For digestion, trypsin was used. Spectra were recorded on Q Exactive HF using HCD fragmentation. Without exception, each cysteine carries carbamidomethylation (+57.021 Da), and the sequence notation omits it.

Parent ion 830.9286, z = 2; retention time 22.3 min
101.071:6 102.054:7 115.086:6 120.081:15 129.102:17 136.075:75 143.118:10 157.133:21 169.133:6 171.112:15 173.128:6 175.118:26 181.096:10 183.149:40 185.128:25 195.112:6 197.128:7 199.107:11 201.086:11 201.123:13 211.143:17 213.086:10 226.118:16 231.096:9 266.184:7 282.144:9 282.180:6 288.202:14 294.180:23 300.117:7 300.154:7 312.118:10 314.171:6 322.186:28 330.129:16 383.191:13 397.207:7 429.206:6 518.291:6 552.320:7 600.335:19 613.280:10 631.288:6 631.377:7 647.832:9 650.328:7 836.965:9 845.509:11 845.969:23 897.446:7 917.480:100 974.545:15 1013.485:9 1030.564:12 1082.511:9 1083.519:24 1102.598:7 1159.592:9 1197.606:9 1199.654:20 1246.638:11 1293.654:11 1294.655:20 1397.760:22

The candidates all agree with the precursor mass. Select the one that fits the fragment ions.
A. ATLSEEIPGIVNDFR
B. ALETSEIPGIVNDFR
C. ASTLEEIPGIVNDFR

B, namely ALETSEIPGIVNDFR.

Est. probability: 99%
Labelled peaks: 102.054: Imm-E; 120.081: Imm-F; 157.133: a2; 175.118: y1; 185.128: b2; 314.171: b3; 322.186: y2; 397.207: b4-H2O; 613.280: b6-H2O; 631.288: b6; 650.328: y5; 917.480: y8; 1030.564: y9; 1246.638: y11